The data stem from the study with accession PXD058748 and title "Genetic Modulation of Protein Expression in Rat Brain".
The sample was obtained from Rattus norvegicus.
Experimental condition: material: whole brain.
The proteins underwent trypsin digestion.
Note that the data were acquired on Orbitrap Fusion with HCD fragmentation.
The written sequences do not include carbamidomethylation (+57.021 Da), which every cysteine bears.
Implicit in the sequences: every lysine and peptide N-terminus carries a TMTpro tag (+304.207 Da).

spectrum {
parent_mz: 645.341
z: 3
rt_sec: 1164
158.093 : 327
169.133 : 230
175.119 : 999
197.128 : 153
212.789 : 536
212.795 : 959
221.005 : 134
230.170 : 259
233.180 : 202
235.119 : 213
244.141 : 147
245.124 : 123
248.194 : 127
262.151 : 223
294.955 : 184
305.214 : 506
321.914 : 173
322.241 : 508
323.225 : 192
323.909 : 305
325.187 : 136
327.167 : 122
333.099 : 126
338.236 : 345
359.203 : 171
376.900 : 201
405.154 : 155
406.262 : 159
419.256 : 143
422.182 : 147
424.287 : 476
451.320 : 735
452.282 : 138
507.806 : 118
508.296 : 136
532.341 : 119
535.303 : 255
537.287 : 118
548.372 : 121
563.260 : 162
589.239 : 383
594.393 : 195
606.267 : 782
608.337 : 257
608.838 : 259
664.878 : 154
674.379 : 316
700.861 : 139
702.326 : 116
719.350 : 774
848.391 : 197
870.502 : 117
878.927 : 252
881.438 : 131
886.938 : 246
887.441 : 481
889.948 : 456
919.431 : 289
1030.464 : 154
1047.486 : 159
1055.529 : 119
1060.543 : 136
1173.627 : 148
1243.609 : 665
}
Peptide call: TERPVQAELPSCSR
Posterior probability: 99%
Modified residues: only the fixed ones | Formula: C74[13C]7H137N23[15N]2O27S | Monoisotopic mass: 1933.0012 Da | Share of listed intensity explained: 48% | Cleavages seen: 11 of 13 | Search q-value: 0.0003 | From protein: RNA-binding motif protein, X-linked 2 (Rbmx2, B0BN49) | Taxon: Rattus norvegicus | Observed mass: 1933.001 Da
Annotation:
  158.09 y1-NH3
  169.13 internal PV-CO
  175.12 y1
  197.13 internal PV
  244.14 y2-H2O
  245.12 y2-NH3
  262.15 y2
  305.21 whole tag
  325.19 internal PVQ
  405.15 y3-NH3
  406.26 b1
  422.18 y3
  508.30 b6^2
  535.30 b2
  589.24 y5-NH3
  606.27 y5
  608.34 b8^2
  608.84 b8^2 13C
  664.88 b9^2
  674.38 b3-NH3
  702.33 y6-NH3
  719.35 y6
  848.39 y7
  870.50 b5-NH3
  919.43 y8
  1030.46 y9-NH3
  1047.49 y9
  1243.61 y11